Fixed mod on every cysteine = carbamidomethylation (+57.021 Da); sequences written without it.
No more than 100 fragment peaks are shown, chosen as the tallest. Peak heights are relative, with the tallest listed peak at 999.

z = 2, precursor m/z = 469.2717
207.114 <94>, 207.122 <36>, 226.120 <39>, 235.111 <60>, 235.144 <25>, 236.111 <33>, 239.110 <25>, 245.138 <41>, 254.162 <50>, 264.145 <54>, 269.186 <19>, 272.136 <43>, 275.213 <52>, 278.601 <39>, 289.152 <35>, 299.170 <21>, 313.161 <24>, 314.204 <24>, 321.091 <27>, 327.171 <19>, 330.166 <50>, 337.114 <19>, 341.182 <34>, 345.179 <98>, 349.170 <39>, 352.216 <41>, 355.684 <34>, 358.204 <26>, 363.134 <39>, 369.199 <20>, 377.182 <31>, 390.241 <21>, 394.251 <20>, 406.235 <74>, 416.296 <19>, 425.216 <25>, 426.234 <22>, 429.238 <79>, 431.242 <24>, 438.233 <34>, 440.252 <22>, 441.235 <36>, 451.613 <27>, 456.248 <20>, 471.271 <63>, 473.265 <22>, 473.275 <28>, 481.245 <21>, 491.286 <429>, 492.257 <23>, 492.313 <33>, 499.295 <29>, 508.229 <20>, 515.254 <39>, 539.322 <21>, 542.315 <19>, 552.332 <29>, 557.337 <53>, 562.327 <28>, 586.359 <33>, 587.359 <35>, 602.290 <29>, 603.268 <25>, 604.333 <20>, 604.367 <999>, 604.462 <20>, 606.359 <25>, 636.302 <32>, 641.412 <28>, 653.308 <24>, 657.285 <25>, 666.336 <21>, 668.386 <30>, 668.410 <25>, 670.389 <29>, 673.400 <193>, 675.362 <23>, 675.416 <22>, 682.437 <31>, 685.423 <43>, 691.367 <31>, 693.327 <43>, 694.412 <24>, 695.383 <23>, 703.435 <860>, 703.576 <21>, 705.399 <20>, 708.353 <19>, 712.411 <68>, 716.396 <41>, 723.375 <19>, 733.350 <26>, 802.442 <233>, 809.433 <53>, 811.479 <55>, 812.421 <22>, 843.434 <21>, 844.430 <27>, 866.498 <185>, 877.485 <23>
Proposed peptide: AYVLTDKK 99%
Monoisotopic mass: 936.5280 Da
Share of listed intensity explained: 51%
Cleavages seen: 6 of 7
Observed mass: 936.529 Da
Order not shown by the fragments: none
Assignments:
| m/z | ion |
|---|---|
| 604.367 | y5 |
| 703.435 | y6 |
| 491.286 | y4 |
| 866.498 | y7 |
| 345.179 | int(TDK) |
| 207.114 | a2 |
| 429.238 | int(VLTD) |
| 235.111 | b2 |
| 275.213 | y2 |
| 330.166 | int(LTD) |
| 685.423 | y6-H2O |
| 352.216 | y6++ |
| 586.359 | y5-H2O |
| 473.275 | y4-H2O |
| 390.241 | y3 |

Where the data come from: Source organism: Adineta vaga. Experimental condition: material: whole animal soluble protein extract. The peptides result from digestion with trypsin. Instrument for these spectra: timsTOF Pro.